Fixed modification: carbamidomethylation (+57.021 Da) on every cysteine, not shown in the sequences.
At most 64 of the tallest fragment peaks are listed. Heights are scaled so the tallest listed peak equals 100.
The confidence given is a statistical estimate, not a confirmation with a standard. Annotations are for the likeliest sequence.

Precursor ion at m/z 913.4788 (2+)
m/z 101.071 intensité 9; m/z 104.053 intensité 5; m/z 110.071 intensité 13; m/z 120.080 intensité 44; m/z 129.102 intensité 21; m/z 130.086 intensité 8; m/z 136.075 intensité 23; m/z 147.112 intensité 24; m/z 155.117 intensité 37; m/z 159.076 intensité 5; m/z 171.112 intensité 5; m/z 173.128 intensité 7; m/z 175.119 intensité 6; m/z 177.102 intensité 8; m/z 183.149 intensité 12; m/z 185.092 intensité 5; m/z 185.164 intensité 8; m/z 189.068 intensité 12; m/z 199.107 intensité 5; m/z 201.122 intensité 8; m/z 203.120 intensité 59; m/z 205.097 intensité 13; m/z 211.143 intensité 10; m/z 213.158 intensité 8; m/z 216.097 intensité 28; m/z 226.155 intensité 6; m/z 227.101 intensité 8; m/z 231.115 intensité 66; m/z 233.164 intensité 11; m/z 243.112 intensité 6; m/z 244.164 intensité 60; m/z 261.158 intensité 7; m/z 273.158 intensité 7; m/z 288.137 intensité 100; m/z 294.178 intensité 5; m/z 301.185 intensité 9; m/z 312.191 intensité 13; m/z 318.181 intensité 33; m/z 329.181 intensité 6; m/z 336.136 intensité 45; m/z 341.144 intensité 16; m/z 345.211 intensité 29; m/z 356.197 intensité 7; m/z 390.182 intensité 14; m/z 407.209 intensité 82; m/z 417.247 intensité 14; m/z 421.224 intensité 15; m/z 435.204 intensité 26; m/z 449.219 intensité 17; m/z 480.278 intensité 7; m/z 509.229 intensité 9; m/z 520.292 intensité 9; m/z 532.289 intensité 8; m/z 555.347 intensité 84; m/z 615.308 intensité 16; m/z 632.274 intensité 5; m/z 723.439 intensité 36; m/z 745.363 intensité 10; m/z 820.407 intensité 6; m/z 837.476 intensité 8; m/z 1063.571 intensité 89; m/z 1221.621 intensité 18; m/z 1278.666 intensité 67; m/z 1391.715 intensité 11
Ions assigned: y1 (147.11), y2 (244.16), y3 (345.21), y5 (555.35), y7 (723.44), y8 (837.48), y10 (1063.57), y10²⁺ (532.29), y13 (1278.67), b2 (231.12), b3 (288.14), b4 (435.20), y1-H2O (129.10), y1-NH3 (130.09), y2-H2O (226.16), b8-H2O (745.36), a2 (203.12), a4 (407.21), GT internal (159.08), IG internal (171.11), GF-CO internal (177.10), PI-CO internal (183.15), MG internal (189.07), TP internal (199.11), GF internal (205.10), PI internal (211.14), GGT internal (216.10), PE internal (227.10), FI-CO internal (233.16), FI internal (261.16), PIT-H2O internal (294.18), PIT internal (312.19), GFI internal (318.18), IGGT internal (329.18), MGF internal (336.14), PEN internal (341.14), MGFI internal (449.22), PAPIT internal (480.28), PENPA internal (509.23), immonium M (104.05), immonium F (120.08)
Hits:
1. VMGFIGGTPENPAPITPK - 0.99
PTMs: none
Chemical formula: C83H132N20O24S
Error: -0.7 ppm
Explained intensity: 81%
Observed mass: 1824.943 Da

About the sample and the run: Proteins were digested with trypsin. Acquisition instrument: Q Exactive. Processing: isotope clusters collapsed and converted to charge 1; other peaks left as measured.